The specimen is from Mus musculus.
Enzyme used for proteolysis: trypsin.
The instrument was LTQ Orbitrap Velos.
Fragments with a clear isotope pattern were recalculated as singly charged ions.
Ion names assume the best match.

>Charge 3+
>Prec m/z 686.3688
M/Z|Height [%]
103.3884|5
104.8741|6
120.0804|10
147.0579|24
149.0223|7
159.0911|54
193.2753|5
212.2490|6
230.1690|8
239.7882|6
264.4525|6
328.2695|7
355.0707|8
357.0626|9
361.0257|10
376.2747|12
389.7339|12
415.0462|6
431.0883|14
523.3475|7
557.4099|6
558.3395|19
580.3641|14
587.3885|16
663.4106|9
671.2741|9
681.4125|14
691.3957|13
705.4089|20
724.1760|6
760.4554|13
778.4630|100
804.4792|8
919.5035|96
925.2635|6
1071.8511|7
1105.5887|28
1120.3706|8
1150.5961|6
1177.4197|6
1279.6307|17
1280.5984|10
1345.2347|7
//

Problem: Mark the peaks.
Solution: {"120.0804": "Imm-F", "159.0911": "Imm-W", "230.1690": "cleaved tag", "376.2747": "y1+", "389.7339": "y5++", "523.3475": "y2+", "558.3395": "b3+", "580.3641": "y3+", "663.4106": "y4-H2O+", "681.4125": "y4+", "705.4089": "b4+", "760.4554": "y5-H2O+", "778.4630": "y5+", "804.4792": "b5+", "919.5035": "b6+", "1105.5887": "b7+", "1279.6307": "b8+"}

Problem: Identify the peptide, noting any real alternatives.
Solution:
1. [TMT6plex]-SIQFVDWC[Propionamide]PTGFK[TMT6plex] (99%)

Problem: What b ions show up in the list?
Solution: b3, b4, b5, b6, b7 and b8.

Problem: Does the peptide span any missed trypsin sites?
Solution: Missed cleavages: none.